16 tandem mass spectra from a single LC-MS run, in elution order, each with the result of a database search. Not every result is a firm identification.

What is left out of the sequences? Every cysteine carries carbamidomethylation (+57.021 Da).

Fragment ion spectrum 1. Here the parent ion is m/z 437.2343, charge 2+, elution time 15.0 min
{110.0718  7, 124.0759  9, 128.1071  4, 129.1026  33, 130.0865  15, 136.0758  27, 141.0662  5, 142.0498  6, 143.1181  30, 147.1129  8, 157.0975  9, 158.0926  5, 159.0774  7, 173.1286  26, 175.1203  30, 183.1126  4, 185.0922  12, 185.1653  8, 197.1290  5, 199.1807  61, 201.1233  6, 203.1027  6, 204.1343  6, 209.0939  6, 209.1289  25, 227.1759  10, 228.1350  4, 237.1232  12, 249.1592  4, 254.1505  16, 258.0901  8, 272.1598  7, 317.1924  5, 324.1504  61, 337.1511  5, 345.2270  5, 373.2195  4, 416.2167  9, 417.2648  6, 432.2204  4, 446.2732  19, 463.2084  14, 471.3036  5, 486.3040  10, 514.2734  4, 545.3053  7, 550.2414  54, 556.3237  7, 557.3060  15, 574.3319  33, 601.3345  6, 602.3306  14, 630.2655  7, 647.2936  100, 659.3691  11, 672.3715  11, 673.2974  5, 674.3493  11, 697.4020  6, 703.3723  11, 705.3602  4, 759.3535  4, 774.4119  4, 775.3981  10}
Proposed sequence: unidentified
Neutral mass: 872.454 Da

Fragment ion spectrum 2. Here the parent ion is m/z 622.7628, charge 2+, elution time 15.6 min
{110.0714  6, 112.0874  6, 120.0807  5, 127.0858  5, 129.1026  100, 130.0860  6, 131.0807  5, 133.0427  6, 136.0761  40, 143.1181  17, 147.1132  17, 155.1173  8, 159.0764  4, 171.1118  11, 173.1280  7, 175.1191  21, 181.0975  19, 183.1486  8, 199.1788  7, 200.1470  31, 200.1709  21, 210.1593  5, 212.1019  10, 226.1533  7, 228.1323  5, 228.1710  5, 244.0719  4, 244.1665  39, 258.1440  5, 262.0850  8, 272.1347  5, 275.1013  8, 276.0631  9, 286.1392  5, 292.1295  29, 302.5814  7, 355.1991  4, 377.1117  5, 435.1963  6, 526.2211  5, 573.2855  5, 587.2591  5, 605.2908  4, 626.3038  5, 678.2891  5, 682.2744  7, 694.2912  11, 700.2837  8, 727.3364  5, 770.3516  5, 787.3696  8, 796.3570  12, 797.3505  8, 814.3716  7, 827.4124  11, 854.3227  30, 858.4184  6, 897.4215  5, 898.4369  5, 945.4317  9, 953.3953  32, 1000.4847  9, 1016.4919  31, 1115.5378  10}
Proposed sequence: YQVCGNSCTR [leaning]
Neutral mass: 1243.511 Da
Labelled peaks:
imm Y	136.0761
y8	953.3953
y7	854.3227
b2	292.1295
y1	175.1191
y6	694.2912
b2-17	275.1013
imm R-17	112.0874
imm C(cam)	133.0427

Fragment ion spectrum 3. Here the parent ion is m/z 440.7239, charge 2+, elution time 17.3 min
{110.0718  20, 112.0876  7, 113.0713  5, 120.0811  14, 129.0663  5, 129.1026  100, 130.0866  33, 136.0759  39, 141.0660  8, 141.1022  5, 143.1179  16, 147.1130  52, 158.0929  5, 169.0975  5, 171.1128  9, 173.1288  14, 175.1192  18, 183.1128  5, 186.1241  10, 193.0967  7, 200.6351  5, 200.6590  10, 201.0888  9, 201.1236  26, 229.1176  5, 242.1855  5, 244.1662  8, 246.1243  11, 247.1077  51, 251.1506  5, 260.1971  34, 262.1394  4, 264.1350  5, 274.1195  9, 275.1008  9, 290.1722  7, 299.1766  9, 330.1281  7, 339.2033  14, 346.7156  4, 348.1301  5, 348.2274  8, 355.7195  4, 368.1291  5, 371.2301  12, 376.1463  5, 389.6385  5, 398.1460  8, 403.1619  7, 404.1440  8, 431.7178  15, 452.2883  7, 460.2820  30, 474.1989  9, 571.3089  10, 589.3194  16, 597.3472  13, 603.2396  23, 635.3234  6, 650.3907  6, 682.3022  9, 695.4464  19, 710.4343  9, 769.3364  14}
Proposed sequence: QYEAELK [fairly confident]
Theoretical neutral mass: 879.4338 Da; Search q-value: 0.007; Taxon: Tenebrio molitor; Neutral mass: 879.433 Da
Labelled peaks:
y1-18	129.1026
y1	147.1130
imm Y	136.0759
y2	260.1971
y1-17	130.0866
y4	460.2820
b5-18	603.2396
y5	589.3194
parent-18^2	431.7178
y3-18	371.2301
y5-18	571.3089
b2-17	275.1008
b4-18	474.1989
b2-18	274.1195
b3-17	404.1440
int(EAE)	330.1281
b3-18	403.1619
a2	264.1350
y2-18	242.1855

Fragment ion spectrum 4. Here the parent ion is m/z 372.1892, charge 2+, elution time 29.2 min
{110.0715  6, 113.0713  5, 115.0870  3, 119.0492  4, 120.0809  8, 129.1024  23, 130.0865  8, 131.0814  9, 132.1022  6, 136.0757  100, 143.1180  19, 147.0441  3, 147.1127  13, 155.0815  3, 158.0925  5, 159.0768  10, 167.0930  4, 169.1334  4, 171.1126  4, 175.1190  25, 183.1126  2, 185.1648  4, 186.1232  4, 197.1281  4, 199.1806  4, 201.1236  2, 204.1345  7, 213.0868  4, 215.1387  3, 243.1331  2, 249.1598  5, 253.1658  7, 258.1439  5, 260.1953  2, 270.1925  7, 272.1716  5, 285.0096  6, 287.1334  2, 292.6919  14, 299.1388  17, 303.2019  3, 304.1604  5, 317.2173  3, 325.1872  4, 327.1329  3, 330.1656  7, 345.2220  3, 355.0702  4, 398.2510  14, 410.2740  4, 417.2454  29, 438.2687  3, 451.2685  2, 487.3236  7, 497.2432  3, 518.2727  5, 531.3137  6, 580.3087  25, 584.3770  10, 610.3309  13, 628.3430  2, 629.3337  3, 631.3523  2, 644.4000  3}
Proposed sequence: unidentified
Neutral mass: 742.364 Da

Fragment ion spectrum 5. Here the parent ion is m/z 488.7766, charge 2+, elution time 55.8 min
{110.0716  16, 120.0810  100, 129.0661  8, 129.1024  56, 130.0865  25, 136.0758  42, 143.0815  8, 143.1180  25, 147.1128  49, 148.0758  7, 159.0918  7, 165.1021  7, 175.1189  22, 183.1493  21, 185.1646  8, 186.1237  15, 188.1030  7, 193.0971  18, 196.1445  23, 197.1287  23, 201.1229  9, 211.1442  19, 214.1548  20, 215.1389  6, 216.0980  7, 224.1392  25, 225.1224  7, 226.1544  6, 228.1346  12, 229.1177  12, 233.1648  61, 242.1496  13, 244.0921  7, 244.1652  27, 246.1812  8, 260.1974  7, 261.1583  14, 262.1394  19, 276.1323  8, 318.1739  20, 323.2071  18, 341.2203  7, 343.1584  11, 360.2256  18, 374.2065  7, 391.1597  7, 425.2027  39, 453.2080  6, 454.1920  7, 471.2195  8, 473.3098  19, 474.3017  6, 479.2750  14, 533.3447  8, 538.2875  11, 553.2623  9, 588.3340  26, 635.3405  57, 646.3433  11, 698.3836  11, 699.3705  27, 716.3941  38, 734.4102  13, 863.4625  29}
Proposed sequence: IFQDLNVK [confident]
Theoretical neutral mass: 975.5389 Da; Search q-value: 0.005; Taxon: Tenebrio molitor; Neutral mass: 975.539 Da
Labelled peaks:
imm F	120.0810
a2	233.1648
y1-18	129.1024
y1	147.1128
y6	716.3941
y7	863.4625
y6-17	699.3705
y5	588.3340
y1-17	130.0865
y4	473.3098
y3	360.2256
b2	261.1583
y6-18	698.3836
int(DLN)	343.1584
y2	246.1812
int(QDLN)	471.2195
int(FQD)	391.1597

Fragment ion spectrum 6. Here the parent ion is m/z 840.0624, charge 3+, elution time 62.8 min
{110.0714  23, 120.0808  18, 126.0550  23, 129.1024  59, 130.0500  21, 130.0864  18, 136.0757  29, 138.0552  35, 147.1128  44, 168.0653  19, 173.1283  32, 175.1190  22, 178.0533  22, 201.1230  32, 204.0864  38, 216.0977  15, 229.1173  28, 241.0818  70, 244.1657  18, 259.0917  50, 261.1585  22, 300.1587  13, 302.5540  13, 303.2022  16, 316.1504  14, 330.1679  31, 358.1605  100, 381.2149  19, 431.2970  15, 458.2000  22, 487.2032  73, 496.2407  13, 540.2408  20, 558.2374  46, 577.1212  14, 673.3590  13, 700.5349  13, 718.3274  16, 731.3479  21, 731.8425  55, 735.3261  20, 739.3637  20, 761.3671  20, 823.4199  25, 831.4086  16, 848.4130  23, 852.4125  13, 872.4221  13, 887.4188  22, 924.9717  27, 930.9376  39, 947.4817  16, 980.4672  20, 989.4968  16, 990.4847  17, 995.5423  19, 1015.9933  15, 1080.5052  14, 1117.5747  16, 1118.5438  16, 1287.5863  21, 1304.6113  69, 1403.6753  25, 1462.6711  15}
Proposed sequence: unassigned
Neutral mass: 2517.165 Da

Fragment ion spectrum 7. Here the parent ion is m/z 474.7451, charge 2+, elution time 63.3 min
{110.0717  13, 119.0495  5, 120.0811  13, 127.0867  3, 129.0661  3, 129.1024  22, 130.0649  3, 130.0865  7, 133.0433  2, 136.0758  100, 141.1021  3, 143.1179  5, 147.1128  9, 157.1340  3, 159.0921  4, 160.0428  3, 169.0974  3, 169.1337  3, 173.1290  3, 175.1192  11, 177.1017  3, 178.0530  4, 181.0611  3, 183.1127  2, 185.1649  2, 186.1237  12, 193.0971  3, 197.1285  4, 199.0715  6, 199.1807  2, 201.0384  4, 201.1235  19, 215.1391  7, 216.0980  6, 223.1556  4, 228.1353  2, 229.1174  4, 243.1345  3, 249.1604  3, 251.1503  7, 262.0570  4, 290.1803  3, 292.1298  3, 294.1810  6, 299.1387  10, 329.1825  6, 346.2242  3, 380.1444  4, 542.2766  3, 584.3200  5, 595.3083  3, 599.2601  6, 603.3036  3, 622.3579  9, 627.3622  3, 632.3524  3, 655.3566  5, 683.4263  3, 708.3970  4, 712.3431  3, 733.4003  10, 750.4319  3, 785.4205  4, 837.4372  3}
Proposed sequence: YYTNLFK [tentative]
Neutral mass: 947.476 Da
Labelled peaks:
imm Y	136.0758
y1-18	129.1024
imm F	120.0811
a2	299.1387
y1	147.1128
y5	622.3579
y1-17	130.0865
y2	294.1810
int(TNL)	329.1825
y6	785.4205

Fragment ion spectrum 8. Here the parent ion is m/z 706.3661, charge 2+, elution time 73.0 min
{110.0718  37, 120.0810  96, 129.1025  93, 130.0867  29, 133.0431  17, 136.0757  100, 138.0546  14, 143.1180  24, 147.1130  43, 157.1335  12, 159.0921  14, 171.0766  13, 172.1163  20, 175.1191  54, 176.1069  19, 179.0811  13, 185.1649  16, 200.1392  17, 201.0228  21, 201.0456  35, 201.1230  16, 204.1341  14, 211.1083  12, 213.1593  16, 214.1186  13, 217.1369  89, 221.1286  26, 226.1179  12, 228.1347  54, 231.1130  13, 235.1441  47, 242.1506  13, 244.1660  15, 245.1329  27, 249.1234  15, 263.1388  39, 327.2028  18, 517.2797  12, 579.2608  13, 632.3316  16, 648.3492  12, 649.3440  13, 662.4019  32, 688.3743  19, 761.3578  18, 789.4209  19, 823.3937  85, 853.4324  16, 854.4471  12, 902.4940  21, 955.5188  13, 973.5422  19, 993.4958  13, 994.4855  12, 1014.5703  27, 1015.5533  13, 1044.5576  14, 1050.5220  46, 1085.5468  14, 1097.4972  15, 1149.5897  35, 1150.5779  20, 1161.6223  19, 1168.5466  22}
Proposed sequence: none found
Neutral mass: 1410.718 Da

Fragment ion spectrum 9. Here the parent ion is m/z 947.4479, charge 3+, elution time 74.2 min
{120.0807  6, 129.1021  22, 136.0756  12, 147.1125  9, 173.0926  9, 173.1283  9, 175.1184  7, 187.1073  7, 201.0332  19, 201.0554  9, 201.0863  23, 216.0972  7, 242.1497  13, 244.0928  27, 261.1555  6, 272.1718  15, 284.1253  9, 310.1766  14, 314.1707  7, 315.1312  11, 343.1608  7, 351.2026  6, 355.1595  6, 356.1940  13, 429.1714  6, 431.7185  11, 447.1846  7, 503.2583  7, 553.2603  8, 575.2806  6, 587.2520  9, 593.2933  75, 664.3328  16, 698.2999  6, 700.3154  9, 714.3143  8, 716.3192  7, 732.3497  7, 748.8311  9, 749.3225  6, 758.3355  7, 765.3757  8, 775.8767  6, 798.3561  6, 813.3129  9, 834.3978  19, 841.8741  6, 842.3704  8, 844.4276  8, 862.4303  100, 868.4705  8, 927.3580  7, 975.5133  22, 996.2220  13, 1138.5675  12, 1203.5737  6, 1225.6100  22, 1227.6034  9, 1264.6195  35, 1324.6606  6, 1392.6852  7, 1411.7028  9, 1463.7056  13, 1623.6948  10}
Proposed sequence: not identified
Neutral mass: 2839.322 Da

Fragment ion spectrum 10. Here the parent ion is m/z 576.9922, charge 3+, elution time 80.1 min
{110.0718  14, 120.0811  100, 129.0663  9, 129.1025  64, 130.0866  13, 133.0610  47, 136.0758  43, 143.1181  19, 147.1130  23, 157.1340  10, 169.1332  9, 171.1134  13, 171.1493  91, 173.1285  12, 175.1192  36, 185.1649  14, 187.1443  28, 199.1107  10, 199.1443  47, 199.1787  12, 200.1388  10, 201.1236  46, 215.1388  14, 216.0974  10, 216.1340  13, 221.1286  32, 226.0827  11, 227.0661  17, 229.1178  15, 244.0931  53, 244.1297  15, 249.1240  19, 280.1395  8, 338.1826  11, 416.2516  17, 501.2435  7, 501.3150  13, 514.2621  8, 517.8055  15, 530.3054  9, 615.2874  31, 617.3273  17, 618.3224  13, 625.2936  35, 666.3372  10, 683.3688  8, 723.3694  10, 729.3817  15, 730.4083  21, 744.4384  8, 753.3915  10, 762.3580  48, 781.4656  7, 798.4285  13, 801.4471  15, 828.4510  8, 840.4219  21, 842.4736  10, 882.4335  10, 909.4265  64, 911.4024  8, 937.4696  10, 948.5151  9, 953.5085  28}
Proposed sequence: NNKTPIIFALSNPTAK [fairly confident]
Theoretical neutral mass: 1727.9570 Da; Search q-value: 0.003; Taxon: Tenebrio molitor; Neutral mass: 1727.955 Da
Labelled peaks:
imm F	120.0811
y1-18	129.1025
y2-17	201.1236
y1	147.1130
y7	730.4083
y6	617.3273
y4	416.2516
y8	801.4471
y1-17	130.0866
y2-18	200.1388
y9	948.5151
b7	781.4656
Likely also present: DQFFNYYR [z=2] - y1 175.1192, b2 244.0931, y2 338.1826, y3 501.2435, y4 615.2874, y5 762.3580, y6 909.4265

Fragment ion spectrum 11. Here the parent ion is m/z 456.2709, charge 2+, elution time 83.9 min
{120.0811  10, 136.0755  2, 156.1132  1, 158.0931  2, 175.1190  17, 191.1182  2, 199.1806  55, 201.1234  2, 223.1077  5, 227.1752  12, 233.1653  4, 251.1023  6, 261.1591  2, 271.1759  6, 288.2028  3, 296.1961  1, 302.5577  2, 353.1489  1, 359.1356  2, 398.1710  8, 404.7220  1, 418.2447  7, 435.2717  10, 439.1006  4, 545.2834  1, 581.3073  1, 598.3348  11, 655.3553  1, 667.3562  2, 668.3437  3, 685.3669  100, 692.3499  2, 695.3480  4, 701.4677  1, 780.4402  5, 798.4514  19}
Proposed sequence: LLSYFIR [confident]
Theoretical neutral mass: 910.5276 Da; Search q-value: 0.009; Neutral mass: 910.527 Da
Labelled peaks:
y5	685.3669
a2	199.1806
y6	798.4514
y1	175.1190
b2	227.1752
y4	598.3348
y3	435.2717
imm F	120.0811
int(SYF)	398.1710
y3-17	418.2447
y2-17	271.1759
int(SY)	251.1023
int(SY-28)	223.1077
y6-18	780.4402
int(FI-28)	233.1653
y2	288.2028
y5-17	668.3437
int(FI)	261.1591
y5-18	667.3562
imm Y	136.0755
int(LS)	201.1234
y1-17	158.0931
b3-18	296.1961
y4-17	581.3073

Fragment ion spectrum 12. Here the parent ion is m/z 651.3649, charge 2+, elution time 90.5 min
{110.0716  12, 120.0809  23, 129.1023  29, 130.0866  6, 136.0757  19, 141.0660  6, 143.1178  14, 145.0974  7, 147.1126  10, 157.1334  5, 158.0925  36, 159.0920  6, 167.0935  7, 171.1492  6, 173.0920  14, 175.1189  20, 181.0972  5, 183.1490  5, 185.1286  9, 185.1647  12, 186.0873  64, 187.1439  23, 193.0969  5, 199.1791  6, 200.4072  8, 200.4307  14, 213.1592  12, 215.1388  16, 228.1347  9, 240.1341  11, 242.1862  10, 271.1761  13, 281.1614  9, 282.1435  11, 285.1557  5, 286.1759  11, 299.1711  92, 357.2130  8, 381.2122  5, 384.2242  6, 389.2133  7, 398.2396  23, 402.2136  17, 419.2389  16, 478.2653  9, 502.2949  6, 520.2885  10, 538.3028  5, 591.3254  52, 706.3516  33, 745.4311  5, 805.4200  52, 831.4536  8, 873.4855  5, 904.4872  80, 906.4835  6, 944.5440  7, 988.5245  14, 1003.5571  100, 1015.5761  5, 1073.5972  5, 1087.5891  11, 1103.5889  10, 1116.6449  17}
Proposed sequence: TLVDQCLILAR [leaning]
Neutral mass: 1300.715 Da
Labelled peaks:
y1-17	158.0925
a2	187.1439
y1	175.1189
b2	215.1388
y8	988.5245
y9	1087.5891
y7	873.4855
y6	745.4311

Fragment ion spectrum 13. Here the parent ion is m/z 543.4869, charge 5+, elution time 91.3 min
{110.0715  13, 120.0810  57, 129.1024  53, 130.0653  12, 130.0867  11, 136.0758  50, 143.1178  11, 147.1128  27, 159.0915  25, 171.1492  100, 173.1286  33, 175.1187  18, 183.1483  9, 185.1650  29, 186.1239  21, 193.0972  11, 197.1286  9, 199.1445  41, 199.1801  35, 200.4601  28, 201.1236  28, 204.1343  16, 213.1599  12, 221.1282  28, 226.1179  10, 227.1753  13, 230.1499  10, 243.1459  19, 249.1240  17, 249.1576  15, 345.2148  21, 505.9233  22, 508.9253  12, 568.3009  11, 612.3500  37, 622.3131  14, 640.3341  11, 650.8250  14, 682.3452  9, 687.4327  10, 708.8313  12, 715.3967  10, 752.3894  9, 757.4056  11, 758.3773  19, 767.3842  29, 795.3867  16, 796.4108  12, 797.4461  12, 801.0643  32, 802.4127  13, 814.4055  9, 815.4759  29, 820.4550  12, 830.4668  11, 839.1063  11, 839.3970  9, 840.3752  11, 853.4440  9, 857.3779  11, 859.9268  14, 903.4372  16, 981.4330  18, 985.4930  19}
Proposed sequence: none found
Neutral mass: 2712.398 Da

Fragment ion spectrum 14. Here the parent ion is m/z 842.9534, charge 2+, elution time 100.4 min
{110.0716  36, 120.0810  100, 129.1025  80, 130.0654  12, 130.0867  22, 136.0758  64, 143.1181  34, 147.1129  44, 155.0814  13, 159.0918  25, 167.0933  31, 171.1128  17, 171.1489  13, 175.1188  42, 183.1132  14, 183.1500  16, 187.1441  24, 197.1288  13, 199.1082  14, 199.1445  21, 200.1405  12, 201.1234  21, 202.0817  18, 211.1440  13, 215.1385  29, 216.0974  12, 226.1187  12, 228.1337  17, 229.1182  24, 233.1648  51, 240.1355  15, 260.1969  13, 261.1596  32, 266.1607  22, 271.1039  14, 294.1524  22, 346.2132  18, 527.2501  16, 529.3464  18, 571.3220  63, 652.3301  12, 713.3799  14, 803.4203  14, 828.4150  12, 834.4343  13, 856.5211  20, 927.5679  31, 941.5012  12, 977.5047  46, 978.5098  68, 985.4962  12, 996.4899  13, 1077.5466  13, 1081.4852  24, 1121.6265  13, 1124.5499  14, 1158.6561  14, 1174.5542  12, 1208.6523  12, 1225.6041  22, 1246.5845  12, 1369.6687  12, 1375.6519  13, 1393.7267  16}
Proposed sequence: LFSESGHALVDLLQR [tentative]
Neutral mass: 1683.892 Da
Labelled peaks:
imm F	120.0810
a2	233.1648
y1	175.1188
imm H	110.0716
b2	261.1596
y8	927.5679
y7	856.5211
y4	529.3464
y10	1121.6265
parent-17^2	834.4343
y11	1208.6523

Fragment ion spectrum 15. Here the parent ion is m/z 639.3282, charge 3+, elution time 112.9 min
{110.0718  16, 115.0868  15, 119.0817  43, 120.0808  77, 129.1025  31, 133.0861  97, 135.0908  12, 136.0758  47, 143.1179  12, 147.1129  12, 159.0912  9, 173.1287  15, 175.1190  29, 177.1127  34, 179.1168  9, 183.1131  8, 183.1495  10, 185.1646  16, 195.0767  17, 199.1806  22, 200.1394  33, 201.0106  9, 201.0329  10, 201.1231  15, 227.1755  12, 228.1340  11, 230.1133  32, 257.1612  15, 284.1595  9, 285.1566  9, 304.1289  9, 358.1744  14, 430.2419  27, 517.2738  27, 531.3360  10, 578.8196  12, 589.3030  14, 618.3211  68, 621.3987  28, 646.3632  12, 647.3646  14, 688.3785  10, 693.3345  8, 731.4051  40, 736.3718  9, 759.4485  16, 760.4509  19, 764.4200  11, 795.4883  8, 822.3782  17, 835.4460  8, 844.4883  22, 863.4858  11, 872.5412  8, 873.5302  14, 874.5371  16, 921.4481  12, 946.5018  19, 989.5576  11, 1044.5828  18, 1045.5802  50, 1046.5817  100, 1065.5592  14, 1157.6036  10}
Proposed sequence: no peptide assigned
Neutral mass: 1914.963 Da

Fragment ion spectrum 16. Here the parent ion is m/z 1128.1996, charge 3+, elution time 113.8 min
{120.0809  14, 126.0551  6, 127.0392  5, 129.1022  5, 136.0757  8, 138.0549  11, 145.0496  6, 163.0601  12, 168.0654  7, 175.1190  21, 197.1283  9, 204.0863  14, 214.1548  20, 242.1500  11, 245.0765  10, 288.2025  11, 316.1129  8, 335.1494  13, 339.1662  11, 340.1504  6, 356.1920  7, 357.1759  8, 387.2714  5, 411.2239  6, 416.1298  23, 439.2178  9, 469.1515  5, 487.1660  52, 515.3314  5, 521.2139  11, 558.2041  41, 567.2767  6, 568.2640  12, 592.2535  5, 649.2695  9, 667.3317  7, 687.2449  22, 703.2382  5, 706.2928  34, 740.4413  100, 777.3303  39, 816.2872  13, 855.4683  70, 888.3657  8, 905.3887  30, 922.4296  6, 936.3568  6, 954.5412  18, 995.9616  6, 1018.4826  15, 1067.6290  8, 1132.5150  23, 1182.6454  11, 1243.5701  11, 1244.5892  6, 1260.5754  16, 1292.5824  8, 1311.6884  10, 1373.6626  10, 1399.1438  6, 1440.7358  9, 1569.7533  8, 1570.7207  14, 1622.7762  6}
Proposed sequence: no reliable match
Neutral mass: 3381.577 Da

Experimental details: The sample was sourced from Tenebrio molitor. The sample: material: ovary; time: 1 days post-eclosion. Protein digestion was performed with trypsin. The instrument in this experiment was Q Exactive HF; ions were fragmented by HCD.